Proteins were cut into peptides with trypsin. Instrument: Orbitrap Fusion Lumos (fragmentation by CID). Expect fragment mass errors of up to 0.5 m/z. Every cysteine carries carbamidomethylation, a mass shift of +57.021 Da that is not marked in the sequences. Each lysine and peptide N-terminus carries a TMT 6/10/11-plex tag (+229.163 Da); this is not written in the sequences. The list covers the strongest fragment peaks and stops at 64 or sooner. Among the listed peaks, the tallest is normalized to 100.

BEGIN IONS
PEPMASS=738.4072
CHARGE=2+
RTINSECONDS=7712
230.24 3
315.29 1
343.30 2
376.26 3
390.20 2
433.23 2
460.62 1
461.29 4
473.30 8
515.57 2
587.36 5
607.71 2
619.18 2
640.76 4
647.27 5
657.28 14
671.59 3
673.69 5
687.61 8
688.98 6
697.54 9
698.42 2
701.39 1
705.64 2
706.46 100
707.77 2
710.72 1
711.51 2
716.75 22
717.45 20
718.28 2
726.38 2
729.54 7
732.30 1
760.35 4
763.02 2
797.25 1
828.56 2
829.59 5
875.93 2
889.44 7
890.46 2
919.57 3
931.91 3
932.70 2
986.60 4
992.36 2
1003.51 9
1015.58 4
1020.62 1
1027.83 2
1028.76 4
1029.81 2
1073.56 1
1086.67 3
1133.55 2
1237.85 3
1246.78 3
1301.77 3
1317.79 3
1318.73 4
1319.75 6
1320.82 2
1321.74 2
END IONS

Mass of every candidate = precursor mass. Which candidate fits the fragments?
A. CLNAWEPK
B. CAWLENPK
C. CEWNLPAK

Option B. The matched b and y ions number 5 for A, 13 for B and 7 for C.

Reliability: near certain, 99%
Fragment ions: y1+ at 376.26 | b1+ at 390.20 | a2+ at 433.23 | b2+ at 461.29 | y2+ at 473.30 | y3+ at 587.36 | b3+ at 647.27 | precursor-H2O++ at 729.54 | b4+ at 760.35 | y5+ at 829.59 | b5+ at 889.44 | b5+ 13C at 890.46 | b6-NH3+ at 986.60 | b6+ at 1003.51 | y6+ at 1015.58 | y7+ at 1086.67